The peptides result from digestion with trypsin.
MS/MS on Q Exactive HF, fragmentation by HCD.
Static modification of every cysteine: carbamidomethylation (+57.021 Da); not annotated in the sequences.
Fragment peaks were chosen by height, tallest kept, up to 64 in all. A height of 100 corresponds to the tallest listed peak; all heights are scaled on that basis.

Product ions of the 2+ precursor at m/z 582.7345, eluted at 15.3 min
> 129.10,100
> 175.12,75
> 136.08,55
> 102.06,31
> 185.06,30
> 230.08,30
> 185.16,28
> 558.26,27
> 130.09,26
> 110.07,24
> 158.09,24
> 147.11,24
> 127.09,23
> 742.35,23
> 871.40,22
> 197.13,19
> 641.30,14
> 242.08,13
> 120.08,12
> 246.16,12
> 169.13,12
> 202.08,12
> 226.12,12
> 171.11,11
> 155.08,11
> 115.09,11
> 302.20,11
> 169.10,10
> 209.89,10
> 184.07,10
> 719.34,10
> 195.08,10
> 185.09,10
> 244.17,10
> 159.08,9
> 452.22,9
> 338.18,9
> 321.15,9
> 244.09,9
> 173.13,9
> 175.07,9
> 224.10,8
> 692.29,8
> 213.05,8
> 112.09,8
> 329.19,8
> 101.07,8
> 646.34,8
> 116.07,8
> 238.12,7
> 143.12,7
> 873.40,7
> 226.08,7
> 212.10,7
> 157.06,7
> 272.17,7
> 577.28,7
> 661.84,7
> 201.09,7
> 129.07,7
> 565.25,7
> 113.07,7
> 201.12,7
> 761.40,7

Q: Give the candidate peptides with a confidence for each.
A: NDETM(+15.99)GYYR
Chance of being right: 0.98
Other possibilities: none

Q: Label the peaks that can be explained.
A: 175.12 is y1 +R, 338.18 is y2 +Y, 558.26 is y4 +GY, 230.08 is b2 +ND, 158.09 is y1-17, 321.15 is y2-17, 641.30 is y5-64, 742.35 is y6-64, 871.40 is y7-64, 213.05 is b2-17, 202.08 is a2, 102.06 is Imm-E, 112.09 is Imm-R-17, 136.08 is Imm-Y